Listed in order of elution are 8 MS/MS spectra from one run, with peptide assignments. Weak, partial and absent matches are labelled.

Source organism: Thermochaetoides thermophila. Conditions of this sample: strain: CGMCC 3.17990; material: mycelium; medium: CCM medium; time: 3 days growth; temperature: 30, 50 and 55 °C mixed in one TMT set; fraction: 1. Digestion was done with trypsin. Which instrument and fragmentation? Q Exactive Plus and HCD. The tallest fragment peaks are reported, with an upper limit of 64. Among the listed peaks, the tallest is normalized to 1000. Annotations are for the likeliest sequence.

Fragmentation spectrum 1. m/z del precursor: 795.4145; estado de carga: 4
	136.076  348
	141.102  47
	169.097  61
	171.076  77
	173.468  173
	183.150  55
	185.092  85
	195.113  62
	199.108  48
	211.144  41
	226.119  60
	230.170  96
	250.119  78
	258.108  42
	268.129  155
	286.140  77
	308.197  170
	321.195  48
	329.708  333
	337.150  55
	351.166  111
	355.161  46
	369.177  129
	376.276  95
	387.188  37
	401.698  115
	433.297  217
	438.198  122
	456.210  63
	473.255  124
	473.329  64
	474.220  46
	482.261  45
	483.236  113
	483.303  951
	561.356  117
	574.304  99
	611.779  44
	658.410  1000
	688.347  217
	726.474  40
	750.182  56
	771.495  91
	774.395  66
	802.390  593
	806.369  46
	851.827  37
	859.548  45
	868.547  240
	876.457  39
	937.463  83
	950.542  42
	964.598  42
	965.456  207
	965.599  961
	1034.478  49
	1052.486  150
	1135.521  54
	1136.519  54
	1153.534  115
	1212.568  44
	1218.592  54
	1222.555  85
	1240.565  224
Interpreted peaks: 376.276 y1+ +K[TMT6plex]; 433.297 y2+ +G; 561.356 y3+ +Q; 658.410 y4+ +P; 329.708 y4++; 771.495 y5+ +L; 868.547 y6+ +P; 965.599 y7+ +P; 483.303 y7++; 473.255 b3+ +[TMT6plex]-DGA; 574.304 b4+ +T; 688.347 b5+ +N; 802.390 b6+ +N; 965.456 b7+ +Y; 1052.486 b8+ +S; 1153.534 b9+ +T; 1240.565 b10+ +S; 321.195 y4-NH3++; 1034.478 b8-H2O+; 1135.521 b9-H2O+; 1222.555 b10-H2O+; 774.395 a6+; 937.463 a7+; 1212.568 a10+; 183.150 LP-CO internal; 185.092 SP internal; 195.113 PP internal; 199.108 PT internal; 211.144 LP internal; 226.119 PQ internal; 268.129 TSP-H2O internal; 286.140 TSP internal; 308.197 LPP internal; 387.188 TSPT internal; 474.220 PTSST internal; 136.076 Y immonium; 230.170 intact tag; 1136.519 b9-H2O+ iso1
Sequences that fit:
1. [TMT6plex]-DGATNNYSTSPTSSTPSTTLPPLPQGK[TMT6plex] picked at isotope +1 0.99
PTMs: a TMT 6/10/11-plex tag on the N-terminus and a TMT 6/10/11-plex tag on K27
Molecular formula: C131[13C]8H223N33[15N]2O49
Calculated mass: 3176.6243 Da
Explained intensity: 81%
Residues whose order the peaks leave open: D1-A3, P11-L20

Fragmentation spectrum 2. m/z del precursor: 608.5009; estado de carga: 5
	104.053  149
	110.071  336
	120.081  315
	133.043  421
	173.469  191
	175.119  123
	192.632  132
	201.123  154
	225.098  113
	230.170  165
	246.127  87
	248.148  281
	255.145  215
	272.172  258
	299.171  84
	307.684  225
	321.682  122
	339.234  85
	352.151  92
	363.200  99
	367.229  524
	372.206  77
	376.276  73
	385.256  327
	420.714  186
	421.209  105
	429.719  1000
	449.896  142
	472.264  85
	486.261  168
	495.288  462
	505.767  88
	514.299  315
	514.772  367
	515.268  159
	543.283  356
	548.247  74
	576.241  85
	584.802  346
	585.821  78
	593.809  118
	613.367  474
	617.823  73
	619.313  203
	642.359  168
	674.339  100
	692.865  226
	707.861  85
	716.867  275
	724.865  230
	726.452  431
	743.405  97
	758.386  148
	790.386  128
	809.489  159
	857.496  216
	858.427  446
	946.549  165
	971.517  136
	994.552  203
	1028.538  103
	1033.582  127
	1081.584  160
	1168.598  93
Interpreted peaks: 175.119 y1+ +R; 272.172 y2+ +P; 385.256 y3+ +L; 514.299 y4+ +E; 613.367 y5+ +V; 726.452 y6+ +L; 857.496 y7+ +M; 994.552 y8+ +H; 1081.584 y9+ +S; 367.229 b1+ +[TMT6plex]-H; 495.288 b2+ +Q; 248.148 b2++; 642.359 b3+ +F; 321.682 b3++; 743.405 b4+ +T; 372.206 b4++; 858.427 b5+ +D; 429.719 b5++; 971.517 b6+ +L; 486.261 b6++; 1028.538 b7+ +G; 514.772 b7++; 543.283 b8++ +G; 593.809 b9++ +T; 255.145 y2-NH3+; 363.200 b4-H2O++; 420.714 b5-H2O++; 421.209 b5-NH3++; 505.767 b7-H2O++; 1168.598 b9-H2O+; 584.802 b9-H2O++; 339.234 a1+; 225.098 HS internal; 104.053 M immonium; 110.071 H immonium; 120.081 F immonium; 133.043 C(cam) immonium; 230.170 intact tag
Sequences that fit:
1. [TMT6plex]-HQFTDLGGTC[Carbamidomethyl]LM[Oxidation]PN[Deamidated]HSHMLVELPR picked at isotope +2 0.60
2. [TMT6plex]-HQFTDLGGTC[Carbamidomethyl]LM[Oxidation]PNHSHMLVELPR picked at isotope +3 0.30

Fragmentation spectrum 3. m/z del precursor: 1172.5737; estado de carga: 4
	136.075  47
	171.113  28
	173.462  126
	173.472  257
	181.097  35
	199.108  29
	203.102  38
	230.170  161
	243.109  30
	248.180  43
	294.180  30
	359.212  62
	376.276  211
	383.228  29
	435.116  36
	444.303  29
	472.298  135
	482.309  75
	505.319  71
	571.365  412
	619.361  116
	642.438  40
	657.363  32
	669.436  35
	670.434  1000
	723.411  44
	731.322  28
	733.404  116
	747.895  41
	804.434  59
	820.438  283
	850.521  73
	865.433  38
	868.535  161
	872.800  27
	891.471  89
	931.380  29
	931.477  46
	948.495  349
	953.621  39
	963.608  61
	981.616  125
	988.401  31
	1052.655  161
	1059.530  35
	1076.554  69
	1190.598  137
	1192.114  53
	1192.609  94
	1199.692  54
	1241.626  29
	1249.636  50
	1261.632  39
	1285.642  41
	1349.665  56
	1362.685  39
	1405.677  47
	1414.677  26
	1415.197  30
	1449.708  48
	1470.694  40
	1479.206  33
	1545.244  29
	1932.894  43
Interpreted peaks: 376.276 y1+ +K[TMT6plex]; 505.319 y2+ +E; 619.361 y3+ +N; 733.404 y4+ +N; 820.438 y5+ +S; 891.471 y6+ +A; 948.495 y7+ +G; 1076.554 y8+ +Q; 1190.598 y9+ +N; 1261.632 y10+ +A; 1362.685 y11+ +T; 1449.708 y12+ +S; 1192.114 y19++; 1349.665 y22++ +EAD; 359.212 b1+ +[TMT6plex]-E; 472.298 b2+ +I; 571.365 b3+ +V; 670.434 b4+ +V; 868.535 b6+ +PT; 981.616 b7+ +L; 1052.655 b8+ +A; 1199.692 b9+ +M[Oxidation]; 931.477 y7-NH3+; 1059.530 y8-NH3+; 1405.677 y23-NH3++; 850.521 b6-H2O+; 963.608 b7-H2O+; 444.303 a2+; 642.438 a4+; 953.621 a7+; 171.113 PT-CO internal; 181.097 PT-H2O internal; 199.108 PT internal; 243.109 NQ internal; 383.228 PTLA internal; 435.116 M[Oxidation]GDD internal; 230.170 intact tag; 1192.609 y19++ iso1
Sequences that fit:
1. [TMT6plex]-EIVVPTLAM[Oxidation]GDDNEEEEADTK[TMT6plex]AESSTSTANQGASNNEK[TMT6plex] picked at isotope +2 0.95
PTMs: a TMT 6/10/11-plex tag on the N-terminus, oxidation on M9, a TMT 6/10/11-plex tag on K21 and a TMT 6/10/11-plex tag on K38
Molecular formula: C183[13C]12H317N48[15N]3O79S
Calculated mass: 4684.2390 Da
Explained intensity: 78%
Residues whose order the peaks leave open: P5-T6, G10-E16, E17-D19, T20-T26

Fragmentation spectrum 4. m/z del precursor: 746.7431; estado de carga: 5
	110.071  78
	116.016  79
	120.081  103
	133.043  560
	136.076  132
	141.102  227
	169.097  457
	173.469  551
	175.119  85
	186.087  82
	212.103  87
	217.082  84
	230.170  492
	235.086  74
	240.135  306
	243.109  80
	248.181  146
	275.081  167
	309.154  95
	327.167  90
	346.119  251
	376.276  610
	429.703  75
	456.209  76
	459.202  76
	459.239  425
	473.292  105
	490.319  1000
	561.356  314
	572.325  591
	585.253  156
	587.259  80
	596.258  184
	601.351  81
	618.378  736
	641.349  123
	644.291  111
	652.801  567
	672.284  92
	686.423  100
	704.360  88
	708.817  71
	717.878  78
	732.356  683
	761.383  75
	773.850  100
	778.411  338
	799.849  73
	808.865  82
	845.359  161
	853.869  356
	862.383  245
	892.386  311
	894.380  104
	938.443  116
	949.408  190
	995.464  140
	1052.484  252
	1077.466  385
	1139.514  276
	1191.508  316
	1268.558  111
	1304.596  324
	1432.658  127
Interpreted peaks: 376.276 y1+ +K[TMT6plex]; 490.319 y2+ +N; 561.356 y3+ +A; 618.378 y4+ +G; 778.411 y5+ +C[Carbamidomethyl]; 938.443 y6+ +C[Carbamidomethyl]; 995.464 y7+ +G; 1052.484 y8+ +G; 1139.514 y9+ +S; 1268.558 y10+ +E; 862.383 y15++; 459.239 b2+ +[TMT6plex]-ND; 572.325 b3+ +L; 732.356 b4+ +C[Carbamidomethyl]; 892.386 b5+ +C[Carbamidomethyl]; 949.408 b6+ +G; 1077.466 b7+ +Q; 1191.508 b8+ +N; 1304.596 b9+ +L; 1432.658 b10+ +Q; 473.292 y2-NH3+; 601.351 y4-NH3+; 761.383 y5-NH3+; 853.869 y15-NH3++; 704.360 a4+; 141.102 PA-CO internal; 169.097 PA internal; 186.087 GQ internal; 217.082 SE internal; 240.135 PAA internal; 243.109 QN internal; 275.081 NC[Carbamidomethyl] internal; 327.167 PAAS internal; 346.119 C[Carbamidomethyl]GQ internal; 456.209 PAASE internal; 459.202 NC[Carbamidomethyl]AL internal; 585.253 PAASEE internal; 133.043 C(cam) immonium; 230.170 intact tag
Sequences that fit:
1. [TMT6plex]-NDLC[Carbamidomethyl]C[Carbamidomethyl]GQNLQNC[Carbamidomethyl]ALIPAASEESGGC[Carbamidomethyl]C[Carbamidomethyl]GANK[TMT6plex] picked at isotope +3 0.99
PTMs: a TMT 6/10/11-plex tag on the N-terminus, carbamidomethylation on C4, carbamidomethylation on C5, carbamidomethylation on C12, carbamidomethylation on C25, carbamidomethylation on C26 and a TMT 6/10/11-plex tag on K30
Molecular formula: C142[13C]8H246N44[15N]2O54S5
Calculated mass: 3725.6730 Da
Explained intensity: 77%
Residues whose order the peaks leave open: N1-D2, N11-I15, P16-E20

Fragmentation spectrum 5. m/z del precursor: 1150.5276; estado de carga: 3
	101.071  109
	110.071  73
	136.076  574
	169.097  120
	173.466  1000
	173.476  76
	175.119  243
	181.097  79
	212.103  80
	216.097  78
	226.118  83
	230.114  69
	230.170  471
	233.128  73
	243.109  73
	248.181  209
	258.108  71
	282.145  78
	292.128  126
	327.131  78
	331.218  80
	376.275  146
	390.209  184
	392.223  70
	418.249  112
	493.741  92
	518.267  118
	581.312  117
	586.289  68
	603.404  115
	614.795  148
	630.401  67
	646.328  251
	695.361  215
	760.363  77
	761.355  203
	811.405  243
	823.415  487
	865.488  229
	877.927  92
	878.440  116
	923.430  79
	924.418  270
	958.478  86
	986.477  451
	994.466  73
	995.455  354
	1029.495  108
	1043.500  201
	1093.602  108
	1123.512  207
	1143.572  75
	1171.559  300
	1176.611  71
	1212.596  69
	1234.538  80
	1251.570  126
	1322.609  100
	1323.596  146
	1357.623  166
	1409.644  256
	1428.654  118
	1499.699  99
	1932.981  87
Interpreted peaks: 175.119 y1+ +R; 390.209 y3+ +SQ; 518.267 y4+ +Q; 646.328 y5+ +Q; 761.355 y6+ +N[Deamidated]; 924.418 y7+ +Y; 995.455 y8+ +A; 1123.512 y9+ +Q; 1251.570 y10+ +Q; 1322.609 y11+ +A; 1409.644 y12+ +S; 331.218 b1+ +[TMT6plex]-T; 418.249 b2+ +S; 581.312 b3+ +Y; 695.361 b4+ +N; 823.415 b5+ +Q; 986.477 b6+ +Y; 1043.500 b7+ +G; 1171.559 b8+ +Q; 1357.623 b10+ +GE; 1428.654 b11+ +A; 1499.699 b12+ +A; 1234.538 y10-NH3+; 958.478 a6+; 212.103 AAS-H2O internal; 216.097 QS internal; 230.114 AAS internal; 243.109 NQ internal; 258.108 GEA internal; 292.128 QY internal; 101.071 Q immonium; 136.076 Y immonium; 230.170 intact tag
Sequences that fit:
1. [TMT6plex]-TSYNQYGQGEAASYYQSAQQAYN[Deamidated]QQSQR 0.95
PTMs: a TMT 6/10/11-plex tag on the N-terminus and deamidation on N23
Molecular formula: C144[13C]4H214N41[15N]O54
Calculated mass: 3448.5395 Da
Explained intensity: 61%
Residues whose order the peaks leave open: G9-E10, S13-Q16, S26-Q27

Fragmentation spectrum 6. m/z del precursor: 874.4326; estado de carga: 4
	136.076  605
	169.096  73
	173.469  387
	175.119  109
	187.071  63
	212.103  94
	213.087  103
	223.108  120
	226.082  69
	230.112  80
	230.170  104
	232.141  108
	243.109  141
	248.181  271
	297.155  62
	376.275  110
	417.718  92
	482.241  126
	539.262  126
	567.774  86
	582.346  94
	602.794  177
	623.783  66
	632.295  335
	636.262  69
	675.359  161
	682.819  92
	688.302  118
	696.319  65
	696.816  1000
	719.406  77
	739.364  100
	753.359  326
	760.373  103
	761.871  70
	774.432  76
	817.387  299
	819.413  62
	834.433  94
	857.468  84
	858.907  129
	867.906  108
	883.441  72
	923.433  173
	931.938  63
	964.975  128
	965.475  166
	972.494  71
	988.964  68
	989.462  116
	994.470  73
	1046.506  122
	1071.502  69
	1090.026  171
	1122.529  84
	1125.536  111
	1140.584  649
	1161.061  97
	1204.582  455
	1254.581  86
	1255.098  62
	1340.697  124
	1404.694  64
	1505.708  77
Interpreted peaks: 175.119 y1+ +R; 232.141 y2+ +G; 675.359 y6+; 774.432 y7+ +V; 1204.582 y11+; 602.794 y11++; 1404.694 y13+ +SI; 582.346 b4+; 719.406 b5+ +H; 834.433 b6+ +D; 417.718 b6++; 482.241 b7++ +E; 539.262 b8++ +N; 567.774 b9++ +G; 632.295 b10++ +E; 696.816 b11++ +E; 1505.708 b12+ +I; 753.359 b12++; 817.387 b13++ +Q; 867.906 b14++ +T; 931.938 b15++ +Q; 988.964 b16++ +N; 857.468 y8-CH4SO+; 972.494 y9-CH4SO+; 1140.584 y11-CH4SO+; 1340.697 y13-CH4SO+; 623.783 b10-NH3++; 688.302 b11-NH3++; 858.907 b14-H2O++; 923.433 b15-NH3++; 169.096 PA internal; 187.071 GE internal; 212.103 QT-H2O internal; 230.112 QT internal; 243.109 QN internal; 230.170 intact tag; 989.462 b16++ iso1
Sequences that fit:
1. [TMT6plex]-GPPTHDENGEEIQTQNISIPADM[Oxidation]VGC[Carbamidomethyl]IIGR picked at isotope +1 0.95
PTMs: a TMT 6/10/11-plex tag on the N-terminus, oxidation on M23 and carbamidomethylation on C26
Molecular formula: C143[13C]4H238N41[15N]O52S2
Calculated mass: 3492.6816 Da
Explained intensity: 64%
Residues whose order the peaks leave open: G1-T4, S18-I19, P20-M23, G25-I28

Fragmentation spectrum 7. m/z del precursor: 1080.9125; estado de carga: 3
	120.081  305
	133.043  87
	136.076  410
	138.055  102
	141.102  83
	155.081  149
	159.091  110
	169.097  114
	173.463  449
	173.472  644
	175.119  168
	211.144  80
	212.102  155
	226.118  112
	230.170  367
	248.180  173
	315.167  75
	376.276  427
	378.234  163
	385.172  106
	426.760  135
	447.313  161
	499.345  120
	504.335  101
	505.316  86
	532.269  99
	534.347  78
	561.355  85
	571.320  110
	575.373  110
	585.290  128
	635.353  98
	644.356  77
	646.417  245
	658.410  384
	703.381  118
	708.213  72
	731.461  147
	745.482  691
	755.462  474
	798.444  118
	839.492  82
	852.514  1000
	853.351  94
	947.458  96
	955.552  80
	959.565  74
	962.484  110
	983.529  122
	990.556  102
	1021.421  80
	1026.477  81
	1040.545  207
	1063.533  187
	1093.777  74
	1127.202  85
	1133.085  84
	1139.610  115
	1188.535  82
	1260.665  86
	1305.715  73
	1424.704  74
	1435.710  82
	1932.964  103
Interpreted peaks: 376.276 y1+ +K[TMT6plex]; 504.335 y2+ +Q; 561.355 y3+ +G; 658.410 y4+ +P; 755.462 y5+ +P; 378.234 y5++; 852.514 y6+ +P; 426.760 y6++; 499.345 b3+ +[TMT6plex]-GIV; 646.417 b4+ +F; 745.482 b5+ +V; 155.081 PG internal; 212.102 PN internal; 120.081 F immonium; 136.076 Y immonium; 159.091 W immonium; 230.170 intact tag
Sequences that fit:
1. [TMT6plex]-GIVFVPNGTTSYEATSWTFVPPPGQK[TMT6plex] picked at isotope +2 0.50
2. [TMT6plex]-GIVFVPN[Deamidated]GTTSYEATSWTFVPPPGQK[TMT6plex] picked at isotope +1 0.40

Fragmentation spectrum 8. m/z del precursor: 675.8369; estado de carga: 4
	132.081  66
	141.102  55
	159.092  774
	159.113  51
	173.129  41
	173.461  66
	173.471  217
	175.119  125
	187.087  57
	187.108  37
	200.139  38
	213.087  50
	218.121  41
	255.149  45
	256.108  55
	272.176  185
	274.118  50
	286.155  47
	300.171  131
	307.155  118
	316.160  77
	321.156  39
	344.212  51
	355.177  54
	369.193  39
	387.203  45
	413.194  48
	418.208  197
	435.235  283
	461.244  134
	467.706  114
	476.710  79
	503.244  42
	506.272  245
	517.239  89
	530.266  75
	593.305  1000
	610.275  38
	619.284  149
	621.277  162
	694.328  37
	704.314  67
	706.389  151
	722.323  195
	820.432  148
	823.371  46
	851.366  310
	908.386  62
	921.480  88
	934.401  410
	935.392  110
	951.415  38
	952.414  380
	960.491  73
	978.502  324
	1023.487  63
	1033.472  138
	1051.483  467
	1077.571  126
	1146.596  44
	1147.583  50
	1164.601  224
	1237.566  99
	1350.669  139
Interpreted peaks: 175.119 y1+ +R; 435.235 y3+ +PY; 218.121 y3++; 506.272 y4+ +A; 593.305 y5+ +S; 706.389 y6+ +I; 820.432 y7+ +N; 921.480 y8+ +T; 461.244 y8++; 978.502 y9+ +G; 1077.571 y10+ +V; 1164.601 y11+ +S; 1350.669 y12+ +W; 344.212 b1+ +[TMT6plex]-N; 321.156 y2-NH3+; 418.208 y3-NH3+; 960.491 y9-H2O+; 1146.596 y11-H2O+; 1147.583 y11-NH3+; 159.113 SV-CO internal; 187.108 SV internal; 256.108 WS-H2O internal; 272.176 WL-CO internal; 274.118 WS internal; 286.155 VW internal; 300.171 WL internal; 369.193 TVW-H2O internal; 387.203 TVW internal; 159.092 W immonium
Sequences that fit:
1. [TMT6plex]-NN[Deamidated]C[Carbamidomethyl]TETVWLWSVGTNISAPYR picked at isotope +2 0.45
2. [TMT6plex]-NNC[Carbamidomethyl]TETVWLWSVGTNISAPYR picked at isotope +3 0.40